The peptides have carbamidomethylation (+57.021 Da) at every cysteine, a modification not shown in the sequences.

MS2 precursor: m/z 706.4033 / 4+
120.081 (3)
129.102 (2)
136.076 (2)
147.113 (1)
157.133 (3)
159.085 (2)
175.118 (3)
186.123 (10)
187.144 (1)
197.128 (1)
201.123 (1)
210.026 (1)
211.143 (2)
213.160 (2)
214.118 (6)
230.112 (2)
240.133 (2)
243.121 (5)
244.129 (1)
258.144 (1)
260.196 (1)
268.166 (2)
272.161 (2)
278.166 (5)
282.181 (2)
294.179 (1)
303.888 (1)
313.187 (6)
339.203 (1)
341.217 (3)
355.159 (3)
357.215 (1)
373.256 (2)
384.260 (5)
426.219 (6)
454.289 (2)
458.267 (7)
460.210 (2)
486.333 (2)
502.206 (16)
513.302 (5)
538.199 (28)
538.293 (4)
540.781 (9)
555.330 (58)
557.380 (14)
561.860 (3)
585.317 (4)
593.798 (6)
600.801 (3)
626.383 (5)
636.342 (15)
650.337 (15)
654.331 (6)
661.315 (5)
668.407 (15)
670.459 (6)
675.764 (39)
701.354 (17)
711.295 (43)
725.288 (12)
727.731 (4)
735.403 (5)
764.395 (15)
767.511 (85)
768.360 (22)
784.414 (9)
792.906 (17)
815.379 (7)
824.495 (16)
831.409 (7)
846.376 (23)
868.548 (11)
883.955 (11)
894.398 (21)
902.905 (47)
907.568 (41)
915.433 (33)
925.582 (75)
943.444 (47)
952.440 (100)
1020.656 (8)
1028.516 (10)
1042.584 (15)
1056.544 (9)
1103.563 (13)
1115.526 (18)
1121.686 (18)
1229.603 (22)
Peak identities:
y1 +R: 175.118
y3 +VV: 373.256
y4 +I: 486.333
y5 +A: 557.380
y6 +I: 670.459
y7 +P: 767.511
y7(2+): 384.260
y8 +T: 868.548
y9 +G: 925.582
b2 +KE: 258.144
b4 +ED: 502.206
b6 +KA: 701.354
b9 +EIL: 1056.544
b11(2+) +SG: 600.801
b12(2+) +V: 650.337
b14(2+) +LD: 764.395
b15(2+) +G: 792.906
y9-H2O: 907.568
y9-H2O(2+): 454.289
y10-H2O: 1020.656
y11-H2O: 1121.686
b2-H2O: 240.133
b17-H2O(2+): 883.955
int SGV: 244.129
int TLG: 272.161
int PIA: 282.181
Shortlist:
1) KEEDKAEILSGVLDGVTLGTPIAIVVR, probability 99%
Monoisotopic mass: 2821.5801 Da | Share of listed intensity explained: 34% | Backbone bonds with an ion: 16 of 26 | Neutral mass: 2821.584 Da | Residues the ladder does not order: K1-E2, E3-D4, K5-A6, E7-L9, S10-G11, L13-D14, V16-L18

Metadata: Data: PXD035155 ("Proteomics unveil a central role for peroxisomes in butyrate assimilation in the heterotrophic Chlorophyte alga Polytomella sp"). This one is from Polytomella sp. SAG 198.80. Sample conditions: strain: SAG 198.80; material: cells; medium: HAP medium with acetate (1 gC/L); time: exponential growth phase. The digesting enzyme was trypsin. The instrument in this experiment was Q Exactive HF.